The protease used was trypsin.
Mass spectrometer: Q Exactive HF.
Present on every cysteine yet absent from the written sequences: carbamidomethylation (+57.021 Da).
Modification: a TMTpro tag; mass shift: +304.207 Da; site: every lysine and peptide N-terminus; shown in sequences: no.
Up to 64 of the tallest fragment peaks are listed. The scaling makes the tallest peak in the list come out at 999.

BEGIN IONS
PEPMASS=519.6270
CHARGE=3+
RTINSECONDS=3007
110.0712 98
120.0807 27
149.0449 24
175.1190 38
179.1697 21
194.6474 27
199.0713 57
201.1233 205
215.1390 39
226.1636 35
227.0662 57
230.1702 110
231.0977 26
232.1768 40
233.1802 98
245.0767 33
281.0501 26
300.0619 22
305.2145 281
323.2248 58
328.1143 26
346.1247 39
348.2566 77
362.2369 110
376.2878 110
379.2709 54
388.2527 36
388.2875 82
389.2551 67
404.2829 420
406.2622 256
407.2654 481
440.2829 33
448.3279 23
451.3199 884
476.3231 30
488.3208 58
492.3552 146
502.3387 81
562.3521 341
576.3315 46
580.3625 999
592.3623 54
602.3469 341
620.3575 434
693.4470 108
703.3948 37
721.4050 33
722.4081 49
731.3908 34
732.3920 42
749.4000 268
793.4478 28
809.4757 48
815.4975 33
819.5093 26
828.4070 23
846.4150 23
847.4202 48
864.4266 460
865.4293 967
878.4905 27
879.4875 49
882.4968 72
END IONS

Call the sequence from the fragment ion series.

Given a precursor m/z of 519.6270 and a charge of 3+, the neutral mass equals 1555.859 Da.

y series, C-terminal residue first, counted from water plus a proton (19.018):
y1 451.3199: +432.3021 = K(+304.21)
y2 580.3625: +129.0426 = E
y3 693.4470: +113.0845 = L/I
Subtracting the last y ion from MH+: 863.42 = residues left unassigned

For the b series, read from the N-terminus and start from a proton (1.007):
b1 404.2829: +403.2756 = V with the terminal +304.21
b3 620.3575: +216.0746 = a gap (could be D + T, or E + S, in either order)
b4 749.4000: +129.0425 = E
b5 864.4266: +115.0266 = D
Last b -> MH+ - H2O (whole peptide): 674.43 = residues left unassigned

Sequence with mass gaps: V[216.0746 Da]EDLEK. Read L as L or I.

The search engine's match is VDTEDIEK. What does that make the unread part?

DT weighs 216.075, for the gap of 216.0746.
The peptide's calculated mass is 1555.859 Da.

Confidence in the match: near certain
Annotated peaks: 451.3199 y1 | 226.1636 y1++ | 580.3625 y2 | 693.4470 y3 | 404.2829 b1 | 620.3575 b3 | 749.4000 b4 | 864.4266 b5 | 562.3521 y2-H2O | 602.3469 b3-H2O | 731.3908 b4-H2O | 846.4150 b5-H2O | 376.2878 a1 | 592.3623 a3 | 721.4050 a4 | 227.0662 internal-ED-H2O | 231.0977 internal-TE | 245.0767 internal-ED | 328.1143 internal-DTE-H2O | 346.1247 internal-DTE | 305.2145 tag ion